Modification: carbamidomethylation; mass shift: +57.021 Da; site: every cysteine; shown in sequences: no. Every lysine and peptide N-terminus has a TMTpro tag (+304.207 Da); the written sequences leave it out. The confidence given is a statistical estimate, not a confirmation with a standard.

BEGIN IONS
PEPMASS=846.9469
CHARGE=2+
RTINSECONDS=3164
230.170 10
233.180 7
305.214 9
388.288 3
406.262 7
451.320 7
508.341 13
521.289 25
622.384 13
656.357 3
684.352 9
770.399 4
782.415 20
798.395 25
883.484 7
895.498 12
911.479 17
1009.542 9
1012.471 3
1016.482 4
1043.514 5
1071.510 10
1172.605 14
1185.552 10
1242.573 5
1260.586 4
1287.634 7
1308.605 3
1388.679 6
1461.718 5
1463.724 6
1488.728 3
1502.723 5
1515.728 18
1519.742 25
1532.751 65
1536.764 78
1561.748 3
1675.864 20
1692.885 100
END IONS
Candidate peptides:
#1 TDYNLCNGK | 0.99
PTMs: only the fixed ones
Elemental formula: C60[13C]14H119N15[15N]4O23S
Calculated mass: 1691.8798 Da
Share of listed intensity explained: 55%
Source protein: Calcium-dependent secretion activator 1 (Cadps, Q62717)
Position in protein: 945-953
Protein's organism: Rattus norvegicus
Precursor neutral mass: 1691.879 Da
Order not fixed by the main ion series: none
Peak assignments:
305.214  tag ion
406.262  b1
451.320  y1
508.341  y2
521.289  b2
622.384  y3
656.357  a3
684.352  b3
770.399  a4
782.415  y4
798.395  b4
883.484  a5
895.498  y5
911.479  b5
1009.542  y6
1043.514  a6
1071.510  b6
1172.605  y7
1185.552  b7
1242.573  b8
1287.634  y8
1692.885  precursor

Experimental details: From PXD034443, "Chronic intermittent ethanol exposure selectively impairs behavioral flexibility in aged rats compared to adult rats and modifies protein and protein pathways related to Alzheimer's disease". Species of origin: Rattus norvegicus. Experimental condition: material: hippocampus; time: young adult (8 weeks old at start); tmt mix: ethanol gavage and water gavage rats; fraction: 2. The proteins were cleaved with trypsin. Instrument for these spectra: Q Exactive HF.